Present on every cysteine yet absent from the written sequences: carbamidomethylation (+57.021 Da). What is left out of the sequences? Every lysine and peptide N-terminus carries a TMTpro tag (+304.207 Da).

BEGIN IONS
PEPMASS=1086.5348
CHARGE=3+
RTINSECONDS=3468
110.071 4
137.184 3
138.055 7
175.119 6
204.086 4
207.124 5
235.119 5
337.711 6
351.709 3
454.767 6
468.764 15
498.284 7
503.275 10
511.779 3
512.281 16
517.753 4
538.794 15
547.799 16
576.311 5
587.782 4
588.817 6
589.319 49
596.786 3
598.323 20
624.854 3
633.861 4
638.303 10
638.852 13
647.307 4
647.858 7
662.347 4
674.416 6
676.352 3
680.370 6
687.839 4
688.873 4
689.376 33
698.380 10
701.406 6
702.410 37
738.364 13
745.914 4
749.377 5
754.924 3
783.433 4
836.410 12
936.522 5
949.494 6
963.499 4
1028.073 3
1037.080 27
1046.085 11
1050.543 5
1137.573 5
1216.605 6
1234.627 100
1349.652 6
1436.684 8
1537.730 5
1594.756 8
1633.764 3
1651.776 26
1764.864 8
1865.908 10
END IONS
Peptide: S(+79.97)QSLPHSATVTLGGTSDPSTLSSSALSER (50%); SQS(+79.97)LPHSATVTLGGTSDPSTLSSSALSER (50%)
Too few site-determining ions to place the modification firmly.
Protein's organism: Homo sapiens
Measured neutral mass: 3256.583 Da
Interpreted peaks, assuming the first: y1 175.119, y6 662.347, y7 749.377, y8 836.410, y9 949.494, y10 1050.543, y11 1137.573, y12 1234.627, y13 1349.652, y14 1436.684, y15 1537.730, y16 1594.756, y17 1651.776, y18 1764.864, y19 1865.908, b6^2 517.753, b8^2 596.786, b9^2 647.307, y17-H2O 1633.764, b4-H3PO4 702.410, b6-H3PO4 936.522, b6-H3PO4^2 468.764, b7-H3PO4^2 512.281, b8-H3PO4^2 547.799, b8-H2O^2 587.782, b9-H3PO4^2 598.323, b9-H2O^2 638.303, b10-H3PO4^2 647.858, b10-H2O^2 687.839, b11-H3PO4^2 698.380, b11-H2O^2 738.364, b12-H3PO4^2 754.924, b13-H3PO4^2 783.433, b17-H3PO4^2 963.499, int(PH-CO) 207.124, int(PH) 235.119, H immonium 110.071

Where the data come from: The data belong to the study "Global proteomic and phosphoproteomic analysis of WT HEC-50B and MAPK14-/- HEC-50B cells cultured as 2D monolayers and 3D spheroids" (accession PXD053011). Source organism: Homo sapiens. CSK lysis, reduction/alkylation, LysC/trypsin digestion, TMTpro 16plex labelling, pooling, high pH reversed-phase fractionation, Fe-NTA phosphopeptide enrichment; nanoLC on Aurora C18, 100 min gradient, Orbitrap Exploris 480 turboTMTpro, HCD. Sample details: strain: HEC-50B; material: cells; time: 12 days culture; extract: phosphopeptides (Fe-NTA enrichment); mixed conditions: wild type and MAPK14 knockout, 2D monolayer and 3D spheroid; fraction: 4. Peptides were produced with trypsin as the protease. Setup: Orbitrap Exploris 480, HCD.